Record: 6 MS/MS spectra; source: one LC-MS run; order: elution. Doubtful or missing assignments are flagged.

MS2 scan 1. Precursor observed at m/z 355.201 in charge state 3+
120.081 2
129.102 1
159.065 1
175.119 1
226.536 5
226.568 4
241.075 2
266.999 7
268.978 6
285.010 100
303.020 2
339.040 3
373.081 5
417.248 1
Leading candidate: KTNGVFELR - highly likely
Mods: none; From protein: Sterol-binding-like protein (DAEQUDRAFT_743286, A0A165T7L2)
Ions assigned:
120.081 2 imm(F)
129.102 1 ?
159.065 1 ?
175.119 1 y1
226.536 5 ?
226.568 4 ?
241.075 2 ?
266.999 7 ?
268.978 6 ?
285.010 100 ?
303.020 2 ?
339.040 3 ?
373.081 5 ?
417.248 1 y3

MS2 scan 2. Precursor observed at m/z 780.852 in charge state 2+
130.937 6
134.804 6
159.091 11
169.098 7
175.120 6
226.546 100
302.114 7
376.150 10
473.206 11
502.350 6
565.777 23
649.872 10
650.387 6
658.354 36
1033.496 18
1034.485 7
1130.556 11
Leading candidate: WDEPPYDPEGSIR - highly likely
Mods: none; From protein: Dolichyl-phosphate-mannose--protein mannosyltransferase (FOMPIDRAFT_71065, S8DQ55)
Ions assigned:
130.937 6 ?
134.804 6 ?
159.091 11 imm(W)
169.098 7 ?
175.120 6 y1
226.546 100 ?
302.114 7 b2
376.150 10 PYD internal
473.206 11 PPYD internal
502.350 6 ?
565.777 23 y10^2+
649.872 10 ?
650.387 6 ?
658.354 36 y6
1033.496 18 y9
1034.485 7 ?
1130.556 11 y10

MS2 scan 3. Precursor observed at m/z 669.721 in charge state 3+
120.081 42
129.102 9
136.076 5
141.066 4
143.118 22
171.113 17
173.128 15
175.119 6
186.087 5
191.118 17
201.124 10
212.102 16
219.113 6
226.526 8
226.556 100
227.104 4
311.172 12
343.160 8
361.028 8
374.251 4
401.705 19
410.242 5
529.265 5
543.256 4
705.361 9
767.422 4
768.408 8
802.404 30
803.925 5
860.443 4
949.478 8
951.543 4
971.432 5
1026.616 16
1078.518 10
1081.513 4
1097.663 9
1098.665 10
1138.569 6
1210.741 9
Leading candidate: AVANVNDIIAPELIKADLK - about even
Ions assigned:
120.081 42 ?
129.102 9 y1-H2O
136.076 5 ?
141.066 4 ?
143.118 22 a2
171.113 17 b2
173.128 15 ?
175.119 6 ?
186.087 5 ?
191.118 17 ?
201.124 10 ?
212.102 16 ?
219.113 6 ?
226.526 8 ?
226.556 100 ?
227.104 4 ?
311.172 12 ?
343.160 8 ?
361.028 8 ?
374.251 4 ?
401.705 19 ?
410.242 5 ?
529.265 5 ?
543.256 4 ?
705.361 9 ?
767.422 4 ?
768.408 8 ?
802.404 30 ?
803.925 5 ?
860.443 4 ?
949.478 8 ?
951.543 4 ?
971.432 5 ?
1026.616 16 y9
1078.518 10 ?
1081.513 4 ?
1097.663 9 y10
1098.665 10 y10 isotope
1138.569 6 ?
1210.741 9 y11

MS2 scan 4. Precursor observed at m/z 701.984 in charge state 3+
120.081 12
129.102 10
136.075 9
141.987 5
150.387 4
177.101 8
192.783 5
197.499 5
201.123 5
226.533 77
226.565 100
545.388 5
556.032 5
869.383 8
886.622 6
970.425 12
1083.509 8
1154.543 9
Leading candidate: GFC(+57.02)DDELIAITNENSMFK - about even
Ions assigned:
120.081 12 imm(F)
129.102 10 y1-H2O
136.075 9 ?
141.987 5 ?
150.387 4 ?
177.101 8 a2
192.783 5 ?
197.499 5 ?
201.123 5 ?
226.533 77 ?
226.565 100 ?
545.388 5 ?
556.032 5 ?
869.383 8 y7
886.622 6 ?
970.425 12 y8
1083.509 8 y9
1154.543 9 y10

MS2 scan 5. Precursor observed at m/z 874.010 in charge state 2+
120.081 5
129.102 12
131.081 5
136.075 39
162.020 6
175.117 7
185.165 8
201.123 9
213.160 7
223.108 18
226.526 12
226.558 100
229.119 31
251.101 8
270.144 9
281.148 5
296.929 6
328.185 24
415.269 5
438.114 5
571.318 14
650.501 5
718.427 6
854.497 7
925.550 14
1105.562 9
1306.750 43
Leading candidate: VEVLPNGLAGIIPGLER - highly likely
Mods: none; From protein: Enoyl reductase (ER) domain-containing protein (FOMPIDRAFT_1156177, S8EMH1)
Ions assigned:
120.081 5 ?
129.102 12 ?
131.081 5 ?
136.075 39 ?
162.020 6 ?
175.117 7 y1
185.165 8 ?
201.123 9 a2
213.160 7 ?
223.108 18 ?
226.526 12 ?
226.558 100 ?
229.119 31 b2
251.101 8 ?
270.144 9 ?
281.148 5 ?
296.929 6 ?
328.185 24 b3
415.269 5 ?
438.114 5 ?
571.318 14 y5
650.501 5 ?
718.427 6 ?
854.497 7 y8
925.550 14 y9
1105.562 9 ?
1306.750 43 y13

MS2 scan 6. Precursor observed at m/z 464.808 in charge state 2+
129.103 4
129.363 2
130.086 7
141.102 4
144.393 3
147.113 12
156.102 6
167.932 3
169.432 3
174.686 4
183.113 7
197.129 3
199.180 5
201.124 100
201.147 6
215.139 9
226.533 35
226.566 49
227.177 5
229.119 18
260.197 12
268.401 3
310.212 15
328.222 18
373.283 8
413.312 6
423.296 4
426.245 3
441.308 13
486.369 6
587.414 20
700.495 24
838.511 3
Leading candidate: DLLTLLLK - more likely than not; else DLLTLLIK - less likely
Ions assigned (top candidate):
129.103 4 y1-H2O
129.363 2 ?
130.086 7 y1-NH3
141.102 4 ?
144.393 3 ?
147.113 12 y1
156.102 6 ?
167.932 3 ?
169.432 3 ?
174.686 4 ?
183.113 7 ?
197.129 3 LT-H2O internal
199.180 5 LL-CO internal
201.124 100 a2
201.147 6 ?
215.139 9 LT internal
226.533 35 ?
226.566 49 ?
227.177 5 LL internal
229.119 18 b2
260.197 12 y2
268.401 3 ?
310.212 15 LLT-H2O internal
328.222 18 LLT internal
373.283 8 y3
413.312 6 ?
423.296 4 ?
426.245 3 ?
441.308 13 LLTL internal
486.369 6 y4
587.414 20 y5
700.495 24 y6
838.511 3 ?

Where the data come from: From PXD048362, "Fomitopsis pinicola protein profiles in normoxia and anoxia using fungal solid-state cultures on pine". Organism(s): Fomitopsis pinicola. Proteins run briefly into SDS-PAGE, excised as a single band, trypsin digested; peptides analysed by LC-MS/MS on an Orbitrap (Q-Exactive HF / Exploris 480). The proteins underwent trypsin digestion. The measurements were made on Orbitrap Exploris 480.